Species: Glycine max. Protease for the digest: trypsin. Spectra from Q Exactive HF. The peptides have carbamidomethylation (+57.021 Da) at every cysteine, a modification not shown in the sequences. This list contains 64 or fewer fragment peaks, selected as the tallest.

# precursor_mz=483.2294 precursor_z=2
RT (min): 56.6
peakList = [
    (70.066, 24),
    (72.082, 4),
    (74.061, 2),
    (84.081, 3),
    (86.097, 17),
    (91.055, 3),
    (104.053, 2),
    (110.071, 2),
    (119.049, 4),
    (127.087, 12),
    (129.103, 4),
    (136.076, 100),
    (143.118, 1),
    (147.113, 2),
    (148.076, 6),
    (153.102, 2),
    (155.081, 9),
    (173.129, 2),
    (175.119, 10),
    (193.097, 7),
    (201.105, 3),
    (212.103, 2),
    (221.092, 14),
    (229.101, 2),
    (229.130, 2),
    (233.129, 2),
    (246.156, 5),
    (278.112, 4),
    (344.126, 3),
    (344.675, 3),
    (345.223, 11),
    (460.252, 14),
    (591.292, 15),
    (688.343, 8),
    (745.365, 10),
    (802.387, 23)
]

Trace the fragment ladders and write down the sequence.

In neutral form, the 2+ precursor at m/z 483.2294 has a mass of 964.444 Da.

Start at 19.018 (water plus a proton) and follow the y series from the C-terminus:
y1 175.119: +156.101 = R
y2 246.156: +71.037 = A
y3 345.223: +99.067 = V
y4 460.252: +115.029 = D
y5 591.292: +131.040 = M
y6 688.343: +97.051 = P
y7 745.365: +57.022 = G
y8 802.387: +57.022 = G
MH+ minus the last y ion: 163.06 = Y

Reading the b ions from the N-terminus, with a proton (1.007) as the start:
b2 221.092: +220.085 = a gap (could be G + Y, in either order)
b3 278.112: +57.020 = G

The sequence assigned to this spectrum is YGGPMDVAR, and its computed mass is 964.444 Da.

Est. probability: 99%
Annotation: 175.119 (y1+), 246.156 (y2+), 345.223 (y3+), 460.252 (y4+), 591.292 (y5+), 688.343 (y6+), 344.675 (y6++), 745.365 (y7+), 802.387 (y8+), 221.092 (b2+), 278.112 (b3+), 229.130 (y2-NH3+), 193.097 (a2+), 127.087 (int(GP-CO)), 155.081 (int(GP)), 201.105 (int(PM-CO)), 212.103 (int(GGP)), 229.101 (int(PM)), 344.126 (int(PMD)), 70.066 (P immonium), 72.082 (V immonium), 104.053 (M immonium), 136.076 (Y immonium)